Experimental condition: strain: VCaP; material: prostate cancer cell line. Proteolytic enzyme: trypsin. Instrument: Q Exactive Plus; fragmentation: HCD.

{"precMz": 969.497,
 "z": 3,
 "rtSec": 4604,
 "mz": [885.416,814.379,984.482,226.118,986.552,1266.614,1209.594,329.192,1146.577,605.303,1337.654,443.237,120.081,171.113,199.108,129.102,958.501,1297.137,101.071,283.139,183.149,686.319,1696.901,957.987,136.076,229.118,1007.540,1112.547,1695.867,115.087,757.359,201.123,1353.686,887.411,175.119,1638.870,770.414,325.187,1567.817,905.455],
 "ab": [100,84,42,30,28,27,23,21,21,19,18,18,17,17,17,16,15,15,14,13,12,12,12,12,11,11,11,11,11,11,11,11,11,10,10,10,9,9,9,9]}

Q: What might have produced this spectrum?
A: TPLCLVYCVRPGGPIAGPQVAGANENPGR (99%)

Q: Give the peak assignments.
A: immonium Q = 101.071 | immonium Y = 136.076 | a2 = 171.113 | y1 = 175.119 | b2 = 199.108 | int PQ = 226.118 | int GPQ = 283.139 | int PQV = 325.187 | y3 = 329.192 | y4 = 443.237 | y12++ = 605.303 | y6 = 686.319 | y7 = 757.359 | y8 = 814.379 | y9 = 885.416 | y20++ = 957.987 | y10 = 984.482 | y21++ = 1007.540 | y11 = 1112.547 | y12 = 1209.594 | y13 = 1266.614 | y14 = 1337.654

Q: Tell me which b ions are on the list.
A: b2.

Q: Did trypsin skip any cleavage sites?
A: Zero missed sites.

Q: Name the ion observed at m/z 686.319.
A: m/z 686.319, ion y6, the last 6 residues (NENPGR), charge 1+.